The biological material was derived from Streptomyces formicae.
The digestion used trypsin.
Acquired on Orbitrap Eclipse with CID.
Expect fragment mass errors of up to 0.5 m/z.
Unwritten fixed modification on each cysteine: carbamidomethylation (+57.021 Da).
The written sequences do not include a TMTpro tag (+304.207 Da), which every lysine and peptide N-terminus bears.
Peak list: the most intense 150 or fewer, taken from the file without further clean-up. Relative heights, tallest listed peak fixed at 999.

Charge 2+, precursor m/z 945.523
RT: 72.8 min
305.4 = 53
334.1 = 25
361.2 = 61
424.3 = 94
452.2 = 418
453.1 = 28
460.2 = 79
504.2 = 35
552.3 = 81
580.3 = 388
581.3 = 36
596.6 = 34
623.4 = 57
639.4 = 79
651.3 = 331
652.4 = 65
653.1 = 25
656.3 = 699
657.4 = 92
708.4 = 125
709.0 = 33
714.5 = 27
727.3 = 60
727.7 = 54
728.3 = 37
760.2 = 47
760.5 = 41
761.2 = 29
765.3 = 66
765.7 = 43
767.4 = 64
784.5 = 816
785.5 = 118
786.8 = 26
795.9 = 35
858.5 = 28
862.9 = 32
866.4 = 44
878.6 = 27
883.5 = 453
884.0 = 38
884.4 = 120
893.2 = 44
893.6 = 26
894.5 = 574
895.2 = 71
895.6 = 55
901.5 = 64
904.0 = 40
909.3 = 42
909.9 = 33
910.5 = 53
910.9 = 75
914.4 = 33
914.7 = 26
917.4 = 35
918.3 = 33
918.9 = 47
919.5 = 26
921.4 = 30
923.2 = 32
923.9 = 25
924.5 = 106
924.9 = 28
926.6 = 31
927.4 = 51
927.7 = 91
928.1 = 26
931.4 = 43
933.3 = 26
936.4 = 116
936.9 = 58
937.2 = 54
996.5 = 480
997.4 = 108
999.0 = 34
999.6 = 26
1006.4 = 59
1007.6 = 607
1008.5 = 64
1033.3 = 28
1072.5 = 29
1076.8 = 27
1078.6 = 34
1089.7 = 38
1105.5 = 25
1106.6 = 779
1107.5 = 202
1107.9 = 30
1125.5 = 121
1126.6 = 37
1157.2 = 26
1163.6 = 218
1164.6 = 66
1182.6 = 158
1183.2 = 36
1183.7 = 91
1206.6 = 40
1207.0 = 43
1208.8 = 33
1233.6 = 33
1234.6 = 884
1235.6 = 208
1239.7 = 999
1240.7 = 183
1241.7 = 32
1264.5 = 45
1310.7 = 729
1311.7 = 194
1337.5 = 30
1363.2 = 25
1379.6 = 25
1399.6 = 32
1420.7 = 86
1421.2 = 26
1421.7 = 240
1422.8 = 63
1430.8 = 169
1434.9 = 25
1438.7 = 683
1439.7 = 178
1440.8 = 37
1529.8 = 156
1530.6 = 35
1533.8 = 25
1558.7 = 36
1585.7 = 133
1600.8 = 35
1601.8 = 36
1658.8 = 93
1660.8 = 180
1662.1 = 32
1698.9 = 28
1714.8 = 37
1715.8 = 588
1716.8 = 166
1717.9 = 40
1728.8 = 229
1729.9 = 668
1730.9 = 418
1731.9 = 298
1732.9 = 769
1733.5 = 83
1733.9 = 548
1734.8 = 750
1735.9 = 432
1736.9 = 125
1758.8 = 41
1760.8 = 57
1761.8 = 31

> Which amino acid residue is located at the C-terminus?
R (arginine).

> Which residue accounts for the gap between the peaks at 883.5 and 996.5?
gap=113.0; residue=leucine or isoleucine (L/I); residue mass=113.1

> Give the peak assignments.
361.2 = y3 +ADR, 460.2 = y4 +V, 656.3 = y6 +PV, 727.3 = y7 +A, 784.5 = y8 +G, 883.5 = y9 +V, 996.5 = y10 +I, 1125.5 = y11 +E, 1182.6 = y12 +G, 1239.7 = y13 +G, 1310.7 = y14 +A, 1438.7 = y15 +Q, 452.2 = b1 +F, 580.3 = b2 +Q, 651.3 = b3 +A, 708.4 = b4 +G, 765.3 = b5 +G, 894.5 = b6 +E, 1007.6 = b7 +I, 1106.6 = b8 +V, 1163.6 = b9 +G, 1234.6 = b10 +A, 1430.8 = b12 +PV, 1529.8 = b13 +V, 1600.8 = b14 +A, 1715.8 = b15 +D, 767.4 = y8-NH3, 1420.7 = y15-H2O, 1421.7 = y15-NH3, 1698.9 = b15-NH3, 424.3 = a1, 552.3 = a2, 623.4 = a3, 1078.6 = a8, 936.4 = prec-H2O^2, 453.1 = b1 M+1, 581.3 = b2 M+1, 652.4 = b3 M+1, 657.4 = y6 M+1, 785.5 = y8 M+1, 997.4 = y10 M+1, 1008.5 = b7 M+1, 1107.5 = b8 M+1, 1126.6 = y11 M+1, 1235.6 = b10 M+1, 1240.7 = y13 M+1, 1311.7 = y14 M+1, 1422.8 = y15-NH3 M+1, 1439.7 = y15 M+1, 1601.8 = b14 M+1, 1716.8 = b15 M+1

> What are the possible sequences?
FQAGGEIVGAPVVADR, confident, 99%

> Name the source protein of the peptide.
Serine/threonine-protein kinase AfsK (KY5_3525c, A0A291QAN7), residues 705 to 720.